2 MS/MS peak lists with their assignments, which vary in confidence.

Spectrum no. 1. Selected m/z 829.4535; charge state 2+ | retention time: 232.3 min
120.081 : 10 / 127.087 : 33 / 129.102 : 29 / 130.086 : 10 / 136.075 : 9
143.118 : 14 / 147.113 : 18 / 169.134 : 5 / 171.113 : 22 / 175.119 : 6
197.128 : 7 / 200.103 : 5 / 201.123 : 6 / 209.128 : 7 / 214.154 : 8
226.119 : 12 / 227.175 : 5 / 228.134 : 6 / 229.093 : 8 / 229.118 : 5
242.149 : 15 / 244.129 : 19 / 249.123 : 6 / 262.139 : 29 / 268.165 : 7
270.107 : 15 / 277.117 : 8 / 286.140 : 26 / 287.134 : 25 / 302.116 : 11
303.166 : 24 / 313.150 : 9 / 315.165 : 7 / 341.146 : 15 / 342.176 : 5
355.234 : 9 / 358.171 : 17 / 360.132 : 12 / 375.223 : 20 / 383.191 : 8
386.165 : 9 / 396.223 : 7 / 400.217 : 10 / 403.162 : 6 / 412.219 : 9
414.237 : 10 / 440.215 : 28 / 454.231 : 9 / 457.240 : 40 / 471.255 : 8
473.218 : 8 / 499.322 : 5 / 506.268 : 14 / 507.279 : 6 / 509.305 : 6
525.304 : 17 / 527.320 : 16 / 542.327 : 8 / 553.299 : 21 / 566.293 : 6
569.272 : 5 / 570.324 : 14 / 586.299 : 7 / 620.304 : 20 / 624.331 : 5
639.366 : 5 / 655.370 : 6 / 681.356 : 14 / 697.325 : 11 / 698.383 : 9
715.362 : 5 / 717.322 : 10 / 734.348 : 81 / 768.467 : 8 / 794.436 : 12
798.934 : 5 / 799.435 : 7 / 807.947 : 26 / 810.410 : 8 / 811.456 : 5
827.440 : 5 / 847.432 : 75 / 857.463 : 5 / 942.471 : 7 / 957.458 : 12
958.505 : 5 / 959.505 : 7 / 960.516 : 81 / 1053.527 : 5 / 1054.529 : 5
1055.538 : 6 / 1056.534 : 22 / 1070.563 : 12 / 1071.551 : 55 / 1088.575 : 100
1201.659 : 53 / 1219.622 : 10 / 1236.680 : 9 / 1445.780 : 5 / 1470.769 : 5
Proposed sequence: (carb)-VADKIQLINNMLDK
Estimated confidence: tentative
Other contenders: VADK(carb)IQLINNMLDK [tentative]
Too few site-determining ions to place the modification firmly.
Protein's organism: Homo sapiens
Peaks accounted for, taking the likeliest candidate: y(1)-18 = 129.102, y(1)-17 = 130.086, y(1) = 147.113, int LD-28 = 201.123, int IQ-28 = 214.154, int LI = 227.175, int IN = 228.134, int NN = 229.093, int LD = 229.118, int IQ = 242.149, y(2)-18 = 244.129, y(2) = 262.139, int ADK = 315.165, int INN = 342.176, int IQL = 355.234, int NNM = 360.132, y(3) = 375.223, b(4)-17 = 440.215, b(4) = 457.240, int INNM = 473.218, y(4) = 506.268, a(5) = 542.327, b(5)-17 = 553.299, b(5) = 570.324, y(5) = 620.304, b(6)-17 = 681.356, b(6) = 698.383, y(6)-17 = 717.322, y(6) = 734.348, b(7)-17 = 794.436, y(7) = 847.432, y(8) = 960.516, y(9)-18 = 1070.563, y(9)-17 = 1071.551, y(9) = 1088.575, y(10) = 1201.659

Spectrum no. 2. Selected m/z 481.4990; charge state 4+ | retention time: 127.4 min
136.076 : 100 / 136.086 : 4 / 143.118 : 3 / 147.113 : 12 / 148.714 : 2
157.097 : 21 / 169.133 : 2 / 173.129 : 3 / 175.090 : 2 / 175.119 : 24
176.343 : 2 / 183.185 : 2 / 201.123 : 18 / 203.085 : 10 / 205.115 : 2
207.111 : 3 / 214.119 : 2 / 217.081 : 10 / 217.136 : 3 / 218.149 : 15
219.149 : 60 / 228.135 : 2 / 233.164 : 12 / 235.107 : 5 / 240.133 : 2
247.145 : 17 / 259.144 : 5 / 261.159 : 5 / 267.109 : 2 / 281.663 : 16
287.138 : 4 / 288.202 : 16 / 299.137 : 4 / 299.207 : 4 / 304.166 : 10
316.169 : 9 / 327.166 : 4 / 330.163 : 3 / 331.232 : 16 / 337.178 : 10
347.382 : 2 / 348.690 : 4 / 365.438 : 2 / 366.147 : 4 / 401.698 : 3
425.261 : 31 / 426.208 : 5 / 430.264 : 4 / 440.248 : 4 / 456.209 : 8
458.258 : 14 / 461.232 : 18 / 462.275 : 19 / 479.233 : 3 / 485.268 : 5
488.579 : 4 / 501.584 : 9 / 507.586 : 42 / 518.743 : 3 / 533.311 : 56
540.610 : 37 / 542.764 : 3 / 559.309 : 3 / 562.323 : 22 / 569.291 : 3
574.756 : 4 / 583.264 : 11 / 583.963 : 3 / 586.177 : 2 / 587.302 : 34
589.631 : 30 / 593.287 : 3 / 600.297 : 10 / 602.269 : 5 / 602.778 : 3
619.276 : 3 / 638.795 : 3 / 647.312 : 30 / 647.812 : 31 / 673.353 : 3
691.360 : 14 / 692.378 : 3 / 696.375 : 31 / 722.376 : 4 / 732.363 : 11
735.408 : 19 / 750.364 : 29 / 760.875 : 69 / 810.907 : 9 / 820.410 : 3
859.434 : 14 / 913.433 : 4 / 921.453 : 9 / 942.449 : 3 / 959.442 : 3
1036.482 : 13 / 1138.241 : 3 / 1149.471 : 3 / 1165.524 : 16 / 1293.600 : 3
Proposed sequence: (carb)-IFVGGIKEDTEEHHLR
Estimated confidence: tentative
Other contenders: (carb)-LFVGGIKEDTEEHHLR [tentative]
The sequence fits with Ile and with Leu.
Peaks accounted for, taking the likeliest candidate: b(1) = 157.097, y(1) = 175.119, int VGG = 214.119, int GGI = 228.135, y(4)^2 = 281.663, y(2) = 288.202, int GIK = 299.207, b(2) = 304.166, y(5)-18^2 = 337.178, y(6)-18^2 = 401.698, y(3) = 425.261, y(7)^2 = 461.232, y(12)^3 = 488.579, y(13)^3 = 507.586, y(8)^2 = 518.743, y(14)^3 = 540.610, y(4) = 562.323, y(9)-17^2 = 574.756, y(9)^2 = 583.264, y(15)^3 = 589.631, y(10)-17^2 = 638.795, y(10)^2 = 647.312, y(10)^2 13C = 647.812, y(5)-18 = 673.353, y(5) = 691.360, y(12)^2 = 732.363, y(13)^2 = 760.875, y(6) = 820.410, y(7) = 921.453, y(8) = 1036.482, y(9) = 1165.524

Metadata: The analysed material came from Homo sapiens. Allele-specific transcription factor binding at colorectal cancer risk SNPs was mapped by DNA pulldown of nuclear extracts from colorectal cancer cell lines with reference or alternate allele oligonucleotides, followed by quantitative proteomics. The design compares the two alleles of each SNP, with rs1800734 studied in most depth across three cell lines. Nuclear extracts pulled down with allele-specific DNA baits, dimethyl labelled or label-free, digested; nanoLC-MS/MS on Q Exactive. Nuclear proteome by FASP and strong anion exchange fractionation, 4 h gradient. Conditions of this sample: strain: LoVo. Proteins were digested with trypsin. Fragment ions were generated by HCD.